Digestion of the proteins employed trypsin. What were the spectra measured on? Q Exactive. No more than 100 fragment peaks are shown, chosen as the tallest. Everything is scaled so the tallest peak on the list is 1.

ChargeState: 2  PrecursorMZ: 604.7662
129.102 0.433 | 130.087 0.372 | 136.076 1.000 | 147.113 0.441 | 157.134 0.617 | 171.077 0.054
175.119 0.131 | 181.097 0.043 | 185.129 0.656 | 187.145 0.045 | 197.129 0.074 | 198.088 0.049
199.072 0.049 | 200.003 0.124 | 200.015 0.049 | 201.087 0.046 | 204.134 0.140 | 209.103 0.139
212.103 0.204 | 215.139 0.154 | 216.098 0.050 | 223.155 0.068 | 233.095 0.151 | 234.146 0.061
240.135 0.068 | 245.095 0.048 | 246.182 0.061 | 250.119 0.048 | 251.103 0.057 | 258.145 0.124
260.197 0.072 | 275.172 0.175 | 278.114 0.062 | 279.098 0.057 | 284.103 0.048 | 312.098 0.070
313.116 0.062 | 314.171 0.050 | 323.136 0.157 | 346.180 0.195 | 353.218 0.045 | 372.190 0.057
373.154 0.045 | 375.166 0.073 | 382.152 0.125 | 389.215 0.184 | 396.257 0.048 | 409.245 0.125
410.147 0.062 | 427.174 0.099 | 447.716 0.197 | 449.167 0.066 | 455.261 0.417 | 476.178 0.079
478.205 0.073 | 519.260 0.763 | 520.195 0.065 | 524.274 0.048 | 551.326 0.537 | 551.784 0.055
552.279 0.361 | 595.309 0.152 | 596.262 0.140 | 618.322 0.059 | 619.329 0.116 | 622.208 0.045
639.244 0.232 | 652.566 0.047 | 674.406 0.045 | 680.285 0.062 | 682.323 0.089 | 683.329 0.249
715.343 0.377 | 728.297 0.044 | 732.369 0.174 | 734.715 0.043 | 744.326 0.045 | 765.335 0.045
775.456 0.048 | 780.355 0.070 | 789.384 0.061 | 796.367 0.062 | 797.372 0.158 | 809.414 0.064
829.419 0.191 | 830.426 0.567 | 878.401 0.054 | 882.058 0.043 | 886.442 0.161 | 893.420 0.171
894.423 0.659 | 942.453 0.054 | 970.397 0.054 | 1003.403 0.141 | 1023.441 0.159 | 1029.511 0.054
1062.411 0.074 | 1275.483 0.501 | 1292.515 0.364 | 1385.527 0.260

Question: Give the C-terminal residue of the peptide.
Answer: It is lysine (K).

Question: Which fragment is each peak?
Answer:
m/z 129.102: y1-H2O
m/z 130.087: y1-NH3
m/z 136.076: imm. Y
m/z 147.113: y1
m/z 198.088: b2-H2O
m/z 199.072: b2-NH3
m/z 204.134: y2
m/z 216.098: b2
m/z 258.145: y3-NH3
m/z 275.172: y3
m/z 313.116: b3-H2O
m/z 372.190: y4-NH3
m/z 389.215: y4
m/z 476.178: b4-H2O
m/z 552.279: y5
m/z 639.244: b5-H2O
m/z 715.343: y6
m/z 878.401: y7
m/z 1062.411: b9

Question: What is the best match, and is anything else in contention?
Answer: QSDYYYNAGK (prob. 0.99)

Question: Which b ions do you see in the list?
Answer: b2 and b9.

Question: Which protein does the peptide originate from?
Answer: Uncharacterized protein (FUT82_09900, A0AAE6M733, Treponema phagedenis), residues 150 to 159; number of other genes with the same peptide: 1.

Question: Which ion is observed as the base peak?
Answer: Ion: imm. Y. m/z: 136.076. Corresponds to the immonium ion of tyrosine.